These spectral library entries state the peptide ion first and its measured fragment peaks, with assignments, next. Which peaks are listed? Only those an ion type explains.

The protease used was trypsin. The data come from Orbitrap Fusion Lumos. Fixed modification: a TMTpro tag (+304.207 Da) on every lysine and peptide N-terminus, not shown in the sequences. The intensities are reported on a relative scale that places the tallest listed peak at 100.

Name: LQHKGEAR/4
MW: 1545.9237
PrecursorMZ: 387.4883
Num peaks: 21
110.0711 81 imm. H
175.1187 13 y1
229.1293 7 y2-NH3
246.1557 54 y2
266.1248 2 internal QH
305.2139 74 tag ion
333.6985 7 b3-NH3++
334.5318 13 y6+++
342.2111 9 b3++
383.2329 8 prec-NH3++++
390.3030 24 a1
418.2982 92 b1
432.2195 100 y4
432.7643 71 y5++
501.2936 42 y6++
518.3630 15 a2
546.3569 99 b2
556.8094 10 y7-NH3++
565.3248 18 y7++
619.3727 9 internal KGE
683.4142 5 b3
How sure: very strong, 99%